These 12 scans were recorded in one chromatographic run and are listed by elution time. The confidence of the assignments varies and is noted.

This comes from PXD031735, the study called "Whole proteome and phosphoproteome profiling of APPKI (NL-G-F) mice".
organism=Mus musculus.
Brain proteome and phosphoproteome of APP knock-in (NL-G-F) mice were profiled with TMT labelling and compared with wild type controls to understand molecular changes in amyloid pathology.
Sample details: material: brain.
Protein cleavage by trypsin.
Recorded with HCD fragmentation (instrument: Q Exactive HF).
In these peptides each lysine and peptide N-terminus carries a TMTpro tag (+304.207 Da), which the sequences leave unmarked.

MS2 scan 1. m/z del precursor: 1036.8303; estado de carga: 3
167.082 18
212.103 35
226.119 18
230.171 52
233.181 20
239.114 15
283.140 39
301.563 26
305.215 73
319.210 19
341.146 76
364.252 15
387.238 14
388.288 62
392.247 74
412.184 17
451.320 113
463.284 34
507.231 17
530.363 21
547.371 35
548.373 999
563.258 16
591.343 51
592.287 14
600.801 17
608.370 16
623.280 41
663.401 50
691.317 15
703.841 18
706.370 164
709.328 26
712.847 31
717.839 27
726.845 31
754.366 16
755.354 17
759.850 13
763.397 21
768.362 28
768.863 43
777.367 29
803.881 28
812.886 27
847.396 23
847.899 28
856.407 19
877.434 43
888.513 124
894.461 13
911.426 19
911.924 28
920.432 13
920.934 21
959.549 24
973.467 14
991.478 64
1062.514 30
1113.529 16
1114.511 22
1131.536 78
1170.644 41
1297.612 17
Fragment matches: y1 = 451.320; y2 = 548.373; y3 = 663.401; y5 = 888.513; y6 = 959.549; y8 = 1170.644; b1 = 392.247; b2 = 463.284; b3 = 591.343; b4 = 706.370; b5 = 763.397; b6 = 877.434; b7 = 991.478; b8 = 1062.514; y2-H2O = 530.363; b7-H2O = 973.467; b9-H3PO4 = 1131.536; b12-H3PO4++ = 726.845; b13-H3PO4++ = 777.367; b14-H3PO4++ = 812.886; b15-H3PO4++ = 856.407; b16-H3PO4++ = 920.432; a1 = 364.252; internal-PN = 212.103; internal-QP = 226.119; internal-HT = 239.114; internal-PNA = 283.140; internal-PQD = 341.146; internal-APQD = 412.184; internal-PNAPQD = 623.280; cleaved tag = 305.215; b16-H3PO4++ isotope = 920.934
Peptide call: SAQDGNNAS[+79.9663]PSHTASQPNAPQDPK via the M+1 peak
Certainty: strong, 90%
Competing matches: SAQDGNNASPS[+79.9663]HTASQPNAPQDPK via the M+1 peak, very weak, 10%
Positional isomers that this scan does not fully resolve.

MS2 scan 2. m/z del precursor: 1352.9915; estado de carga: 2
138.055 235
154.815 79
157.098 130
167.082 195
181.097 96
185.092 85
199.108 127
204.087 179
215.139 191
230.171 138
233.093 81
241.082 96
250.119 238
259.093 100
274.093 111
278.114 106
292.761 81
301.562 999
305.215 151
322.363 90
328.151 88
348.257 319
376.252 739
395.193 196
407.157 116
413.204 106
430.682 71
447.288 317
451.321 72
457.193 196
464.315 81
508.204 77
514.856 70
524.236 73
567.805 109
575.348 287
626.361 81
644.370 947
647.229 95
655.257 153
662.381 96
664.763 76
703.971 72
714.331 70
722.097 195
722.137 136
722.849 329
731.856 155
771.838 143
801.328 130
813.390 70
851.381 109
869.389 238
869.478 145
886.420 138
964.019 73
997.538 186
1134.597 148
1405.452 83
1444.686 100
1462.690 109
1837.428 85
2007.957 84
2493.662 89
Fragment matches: y2 = 215.139; b1 = 376.252; b2 = 447.288; b3 = 575.348; y4-H3PO4 = 413.204; y8-H3PO4 = 869.389; b4-H3PO4 = 644.370; b6-H3PO4 = 869.478; b7-H3PO4 = 997.538; b8-H3PO4 = 1134.597; a1 = 348.257; internal-PTE = 328.151; internal-PTEE = 457.193; cleaved tag = 305.215
Peptide call: AAQS[+79.9663]PQQHS[+79.9663]S[+79.9663]GDPTEEES[+79.9663]PV
Certainty: moderate, 65%
Competing matches: AAQS[+79.9663]PQQHS[+79.9663]S[+79.9663]GDPT[+79.9663]EEESPV, very weak, 10%
Positional isomers that this scan does not fully resolve.

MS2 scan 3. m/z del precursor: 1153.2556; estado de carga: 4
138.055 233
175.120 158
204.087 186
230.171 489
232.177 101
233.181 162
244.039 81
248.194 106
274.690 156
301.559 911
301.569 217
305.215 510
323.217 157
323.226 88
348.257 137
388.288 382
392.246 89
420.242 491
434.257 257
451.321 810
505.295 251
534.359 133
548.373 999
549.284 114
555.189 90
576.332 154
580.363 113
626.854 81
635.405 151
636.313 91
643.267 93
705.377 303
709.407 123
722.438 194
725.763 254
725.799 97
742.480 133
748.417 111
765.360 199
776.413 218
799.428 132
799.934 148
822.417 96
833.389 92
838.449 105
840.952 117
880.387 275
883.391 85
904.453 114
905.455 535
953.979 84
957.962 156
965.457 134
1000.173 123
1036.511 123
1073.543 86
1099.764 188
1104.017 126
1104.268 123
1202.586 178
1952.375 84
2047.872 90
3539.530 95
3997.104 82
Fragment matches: y1 = 451.321; y2 = 580.363; y3 = 709.407; y4 = 838.449; b1 = 420.242; b2 = 549.284; b3 = 636.313; b4 = 765.360; b5 = 880.387; b11++ = 965.457; y6-H3PO4 = 1036.511; y8-H3PO4++ = 799.428; a1 = 392.246; cleaved tag = 305.215; y8-H3PO4++ isotope = 799.934
Peptide call: DESEDTKEEEEGGEGEEEDT[+79.9663]KES[+79.9663]EEEEK via the M+2 peak
Certainty: moderate, 80%
Competing matches: DESEDT[+79.9663]KEEEEGGEGEEEDTKES[+79.9663]EEEEK via the M+2 peak, very weak, 5%
Positional isomers that this scan does not fully resolve.

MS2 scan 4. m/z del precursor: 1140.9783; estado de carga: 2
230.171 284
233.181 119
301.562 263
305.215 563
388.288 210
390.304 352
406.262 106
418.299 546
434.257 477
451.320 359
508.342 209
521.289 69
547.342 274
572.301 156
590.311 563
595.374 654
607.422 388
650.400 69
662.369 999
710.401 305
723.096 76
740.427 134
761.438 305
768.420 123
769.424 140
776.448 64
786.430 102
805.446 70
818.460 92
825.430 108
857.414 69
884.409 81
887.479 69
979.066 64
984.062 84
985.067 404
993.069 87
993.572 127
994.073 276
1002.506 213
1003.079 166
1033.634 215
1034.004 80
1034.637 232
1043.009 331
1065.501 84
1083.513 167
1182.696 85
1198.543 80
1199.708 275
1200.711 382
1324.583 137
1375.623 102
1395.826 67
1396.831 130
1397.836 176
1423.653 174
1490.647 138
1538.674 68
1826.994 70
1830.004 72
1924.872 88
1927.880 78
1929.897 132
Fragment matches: none made
Peptide call: unidentified

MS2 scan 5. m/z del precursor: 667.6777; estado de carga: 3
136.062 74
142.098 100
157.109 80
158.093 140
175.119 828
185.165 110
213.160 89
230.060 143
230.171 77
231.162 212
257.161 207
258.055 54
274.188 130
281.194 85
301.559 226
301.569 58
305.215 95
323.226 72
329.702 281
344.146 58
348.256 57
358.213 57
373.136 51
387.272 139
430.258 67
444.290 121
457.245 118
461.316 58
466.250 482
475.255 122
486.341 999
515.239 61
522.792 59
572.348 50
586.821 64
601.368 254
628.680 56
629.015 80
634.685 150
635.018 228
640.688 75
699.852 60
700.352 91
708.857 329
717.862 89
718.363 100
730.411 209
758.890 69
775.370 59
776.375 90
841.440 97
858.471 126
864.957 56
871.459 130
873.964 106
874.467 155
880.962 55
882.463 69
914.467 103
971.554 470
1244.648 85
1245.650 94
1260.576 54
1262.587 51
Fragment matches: y1 = 175.119; y2 = 274.188; y3 = 387.272; y4 = 486.341; y5 = 601.368; y6 = 730.411; y7 = 858.471; y8 = 971.554; y11 = 1244.648; b1 = 461.316; b1++ = 231.162; b6++ = 515.239; y1-H2O = 157.109; y1-NH3 = 158.093; y2-NH3 = 257.161; y7-NH3 = 841.440; b2-NH3 = 572.348; b3-H3PO4++ = 329.702; b4-H3PO4++ = 358.213; b6-H3PO4++ = 466.250; b7-H3PO4++ = 522.792; b8-H3PO4++ = 586.821; b10-H3PO4++ = 708.857; prec-H3PO4+++ = 634.685; internal-VI-CO = 185.165; internal-VI = 213.160; internal-EDV = 344.146; internal-QED = 373.136; cleaved tag = 305.215; prec-H3PO4+++ isotope = 635.018; y11 isotope = 1245.650
Peptide call: RQS[+79.9663]GTDLQEDVIVR via the M+1 peak
Certainty: very strong, 99%

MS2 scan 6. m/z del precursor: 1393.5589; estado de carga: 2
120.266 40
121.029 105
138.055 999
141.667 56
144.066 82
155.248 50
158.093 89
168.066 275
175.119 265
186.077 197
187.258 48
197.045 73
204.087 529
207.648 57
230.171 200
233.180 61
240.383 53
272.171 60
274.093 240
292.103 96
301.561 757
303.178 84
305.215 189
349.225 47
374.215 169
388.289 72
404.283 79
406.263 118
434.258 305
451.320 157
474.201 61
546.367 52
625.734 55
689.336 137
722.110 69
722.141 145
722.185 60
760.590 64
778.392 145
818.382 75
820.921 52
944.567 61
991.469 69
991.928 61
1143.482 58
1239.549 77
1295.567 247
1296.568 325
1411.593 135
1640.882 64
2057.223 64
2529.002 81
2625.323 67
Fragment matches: y1 = 175.119; y2 = 303.178; y3 = 374.215; y5 = 689.336; y6 = 818.382; y11 = 1295.567; b1 = 434.258; b4 = 778.392; y1-NH3 = 158.093; b7-H3PO4 = 991.469; a1 = 406.263; cleaved tag = 305.215; y11 isotope = 1296.568
Peptide call: ETQDS[+79.9663]GSGN[+0.9840]DDGGFSEEWEAQR
Certainty: weak, 55%
Competing matches: ETQDS[+79.9663]GSGNDDGGFSEEWEAQR via the M+1 peak, very weak, 20%; ETQDSGS[+79.9663]GNDDGGFSEEWEAQR via the M+1 peak, very weak, 10%

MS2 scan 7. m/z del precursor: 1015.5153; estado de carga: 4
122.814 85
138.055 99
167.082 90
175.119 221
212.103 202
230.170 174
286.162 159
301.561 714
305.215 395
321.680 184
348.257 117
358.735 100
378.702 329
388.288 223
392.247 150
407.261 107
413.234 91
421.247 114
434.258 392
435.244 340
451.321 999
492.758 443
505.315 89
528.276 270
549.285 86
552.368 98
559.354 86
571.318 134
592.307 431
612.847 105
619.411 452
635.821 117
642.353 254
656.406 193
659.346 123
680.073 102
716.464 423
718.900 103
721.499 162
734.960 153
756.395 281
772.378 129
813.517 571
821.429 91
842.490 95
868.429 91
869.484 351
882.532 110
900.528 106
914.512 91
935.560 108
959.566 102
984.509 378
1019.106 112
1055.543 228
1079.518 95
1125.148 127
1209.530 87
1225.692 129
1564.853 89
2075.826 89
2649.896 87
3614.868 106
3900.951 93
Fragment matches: y1 = 451.321; y3 = 619.411; y4 = 716.464; y4++ = 358.735; y5 = 813.517; y5++ = 407.261; b1 = 434.258; b2 = 571.318; b2++ = 286.162; b3 = 642.353; b3++ = 321.680; b4 = 756.395; b4++ = 378.702; b5 = 869.484; b5++ = 435.244; b6 = 984.509; b6++ = 492.758; b7 = 1055.543; b7++ = 528.276; b8++ = 592.307; b9++ = 635.821; y6-H3PO4 = 882.532; y9-H3PO4++ = 734.960; internal-PN = 212.103; cleaved tag = 305.215
Peptide call: EHANIDAQSGSQAPNPSTTIS[+79.9663]PGKS[+79.9663]PPPAK via the M+2 peak
Certainty: weak, 45%
Competing matches: EHANIDAQSGS[+79.9663]QAPNPSTTISPGKS[+79.9663]PPPAK via the M+2 peak, very weak, 20%; EHANIDAQSGSQAPNPS[+79.9663]TTISPGKS[+79.9663]PPPAK via the M+2 peak, very weak, 10%; EHANIDAQSGSQAPNPSTT[+79.9663]ISPGKS[+79.9663]PPPAK via the M+2 peak, very weak, 10%
Positional isomers that this scan does not fully resolve.

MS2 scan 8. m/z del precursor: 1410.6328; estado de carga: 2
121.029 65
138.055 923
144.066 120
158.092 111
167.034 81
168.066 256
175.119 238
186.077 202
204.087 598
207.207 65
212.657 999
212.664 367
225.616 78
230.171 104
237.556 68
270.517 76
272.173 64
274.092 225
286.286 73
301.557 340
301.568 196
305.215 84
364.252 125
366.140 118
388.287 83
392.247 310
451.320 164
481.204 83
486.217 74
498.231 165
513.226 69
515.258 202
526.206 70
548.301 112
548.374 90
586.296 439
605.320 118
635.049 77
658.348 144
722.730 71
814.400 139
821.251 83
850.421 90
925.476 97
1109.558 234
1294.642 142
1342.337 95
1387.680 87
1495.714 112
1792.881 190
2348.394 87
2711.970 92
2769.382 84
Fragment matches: y1 = 175.119; y4 = 515.258; y5 = 586.296; y8 = 925.476; y10 = 1109.558; y12 = 1294.642; b1 = 392.247; y1-NH3 = 158.092; y4-NH3 = 498.231; b3-H3PO4 = 548.301; b4-H3PO4 = 605.320; b7-H3PO4 = 850.421; a1 = 364.252; cleaved tag = 305.215
Peptide call: SSS[+79.9663]GASSPLS[+79.9663]AEGQPSPLEAPNER via the M+1 peak
Certainty: very weak, 30%
Competing matches: SSSGASS[+79.9663]PLS[+79.9663]AEGQPSPLEAPNER via the M+1 peak, very weak, 20%; SS[+79.9663]SGASSPLS[+79.9663]AEGQPSPLEAPNER via the M+1 peak, very weak, 15%; SSSGAS[+79.9663]SPLS[+79.9663]AEGQPSPLEAPNER via the M+1 peak, very weak, 5%
Positional isomers that this scan does not fully resolve.

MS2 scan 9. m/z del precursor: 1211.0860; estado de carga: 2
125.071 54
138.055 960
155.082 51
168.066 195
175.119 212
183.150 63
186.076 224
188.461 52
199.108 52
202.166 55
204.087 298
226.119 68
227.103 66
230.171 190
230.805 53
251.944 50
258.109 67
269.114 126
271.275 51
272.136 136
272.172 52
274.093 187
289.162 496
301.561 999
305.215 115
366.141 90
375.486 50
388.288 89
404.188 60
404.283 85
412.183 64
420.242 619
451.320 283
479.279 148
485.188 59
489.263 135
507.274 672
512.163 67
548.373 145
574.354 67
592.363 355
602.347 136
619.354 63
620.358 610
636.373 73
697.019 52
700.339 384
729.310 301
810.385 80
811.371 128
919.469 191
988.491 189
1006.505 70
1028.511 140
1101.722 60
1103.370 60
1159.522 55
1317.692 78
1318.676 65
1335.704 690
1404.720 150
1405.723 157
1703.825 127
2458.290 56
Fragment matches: y1 = 175.119; y2 = 289.162; y3 = 404.188; y6 = 700.339; b1 = 420.242; b2 = 507.274; b3 = 620.358; b6 = 919.469; b7 = 1006.505; y2-NH3 = 272.136; y7-NH3 = 811.371; y12-H3PO4 = 1317.692; y13-H3PO4 = 1404.720; b2-H2O = 489.263; b3-H2O = 602.347; b7-H2O = 988.491; b13-H2O = 1703.825; a2 = 479.279; a3 = 592.363; internal-QP = 226.119; internal-PQAN[+0.9840] = 412.183; cleaved tag = 305.215; y13-H3PO4 isotope = 1405.723
Peptide call: DSLPSDSPPIT[+79.9663]VQPQAN[+0.9840]NR
Certainty: moderate, 80%

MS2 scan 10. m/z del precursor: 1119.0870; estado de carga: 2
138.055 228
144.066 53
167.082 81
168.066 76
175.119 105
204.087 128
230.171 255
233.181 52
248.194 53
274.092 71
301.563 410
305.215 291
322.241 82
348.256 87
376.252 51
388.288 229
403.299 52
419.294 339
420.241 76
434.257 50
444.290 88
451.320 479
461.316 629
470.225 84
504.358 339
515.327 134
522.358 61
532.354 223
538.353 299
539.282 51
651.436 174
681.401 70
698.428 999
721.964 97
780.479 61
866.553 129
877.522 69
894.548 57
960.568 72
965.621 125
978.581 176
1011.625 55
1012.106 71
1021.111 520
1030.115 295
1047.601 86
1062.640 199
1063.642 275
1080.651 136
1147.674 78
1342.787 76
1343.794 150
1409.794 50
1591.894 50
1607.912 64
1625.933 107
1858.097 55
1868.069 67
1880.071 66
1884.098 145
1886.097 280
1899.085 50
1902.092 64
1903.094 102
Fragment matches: y1 = 451.320; y2 = 538.353; y3 = 651.436; y4 = 780.479; y6 = 978.581; b1 = 461.316; b2 = 532.354; y6-H2O = 960.568; y7-H3PO4 = 1047.601; y10-H3PO4 = 1342.787; b2-NH3 = 515.327; b4-H3PO4 = 698.428; b6-H3PO4 = 894.548; a2 = 504.358; cleaved tag = 305.215; y10-H3PO4 isotope = 1343.794
Peptide call: RAPS[+79.9663]PVVS[+79.9663]PTELSK via the M+1 peak
Certainty: moderate, 80%
Competing matches: RAPS[+79.9663]PVVSPT[+79.9663]ELSK via the M+1 peak, very weak, 15%
Positional isomers that this scan does not fully resolve.

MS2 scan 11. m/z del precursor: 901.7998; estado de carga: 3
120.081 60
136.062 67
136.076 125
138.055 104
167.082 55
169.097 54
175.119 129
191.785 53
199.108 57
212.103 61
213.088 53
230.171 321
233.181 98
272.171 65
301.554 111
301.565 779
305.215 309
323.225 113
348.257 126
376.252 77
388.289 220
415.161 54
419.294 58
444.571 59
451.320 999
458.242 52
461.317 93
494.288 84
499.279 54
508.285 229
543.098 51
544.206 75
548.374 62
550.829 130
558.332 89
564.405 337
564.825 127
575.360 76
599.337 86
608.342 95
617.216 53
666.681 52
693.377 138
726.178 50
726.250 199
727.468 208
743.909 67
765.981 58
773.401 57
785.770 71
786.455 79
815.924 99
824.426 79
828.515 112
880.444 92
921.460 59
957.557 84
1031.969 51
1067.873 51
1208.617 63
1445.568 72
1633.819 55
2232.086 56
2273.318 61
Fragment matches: y1 = 451.320; y2 = 564.405; y3 = 727.468; y4 = 828.515; y5 = 957.557; b1 = 461.317; b2 = 575.360; b4 = 786.455; b6++ = 508.285; b7++ = 564.825; b8++ = 608.342; b2-NH3 = 558.332; b6-H2O++ = 499.279; b8-H2O++ = 599.337; b10-H3PO4++ = 693.377; b12-H3PO4++ = 824.426; F immonium = 120.081; Y immonium = 136.076; cleaved tag = 305.215
Peptide call: RNPNTQLSTS[+79.9663]FDETYIK via the M+1 peak
Certainty: weak, 55%
Competing matches: RNPNTQLS[+79.9663]TSFDETYIK via the M+1 peak, very weak, 25%; RNPNTQLST[+79.9663]SFDETYIK via the M+1 peak, very weak, 15%
Positional isomers that this scan does not fully resolve.

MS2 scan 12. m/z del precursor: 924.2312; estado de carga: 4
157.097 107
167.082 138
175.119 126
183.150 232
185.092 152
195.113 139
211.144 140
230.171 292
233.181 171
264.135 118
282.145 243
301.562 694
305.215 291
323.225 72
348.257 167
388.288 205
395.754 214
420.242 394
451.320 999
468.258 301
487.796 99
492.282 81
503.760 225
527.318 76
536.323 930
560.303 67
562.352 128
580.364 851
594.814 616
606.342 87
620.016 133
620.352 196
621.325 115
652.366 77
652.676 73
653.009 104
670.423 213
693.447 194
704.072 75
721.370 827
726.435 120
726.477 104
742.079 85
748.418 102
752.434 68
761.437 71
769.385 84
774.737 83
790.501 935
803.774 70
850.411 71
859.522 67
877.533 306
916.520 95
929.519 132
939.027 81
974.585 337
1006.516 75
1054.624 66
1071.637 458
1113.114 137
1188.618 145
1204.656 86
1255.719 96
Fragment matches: y1 = 451.320; y2 = 580.364; y3 = 693.447; y4 = 790.501; y4++ = 395.754; y5 = 877.533; y6 = 974.585; y6++ = 487.796; y7 = 1071.637; y7++ = 536.323; y9 = 1255.719; b1 = 420.242; b3 = 606.342; b4 = 721.370; b5 = 850.411; b6 = 1006.516; b6++ = 503.760; b7++ = 560.303; y2-H2O = 562.352; y5-H2O = 859.522; y7-H2O++ = 527.318; b8-H3PO4 = 1188.618; b8-H3PO4++ = 594.814; internal-PS-CO = 157.097; internal-PS-H2O = 167.082; internal-PI-CO = 183.150; internal-PS = 185.092; internal-PP = 195.113; internal-PI = 211.144; internal-PSP-H2O = 264.135; internal-PSP = 282.145; internal-PPSPI = 492.282; internal-PPSPIE = 621.325; cleaved tag = 305.215
Peptide call: DVSDERLS[+79.9663]PAKS[+79.9663]PSLSPSPPSPIEK via the M+1 peak
Certainty: weak, 45%
Competing matches: DVSDERLS[+79.9663]PAKSPSLS[+79.9663]PSPPSPIEK via the M+1 peak, weak, 40%; DVSDERLS[+79.9663]PAKSPS[+79.9663]LSPSPPSPIEK via the M+1 peak, very weak, 10%
Positional isomers that this scan does not fully resolve.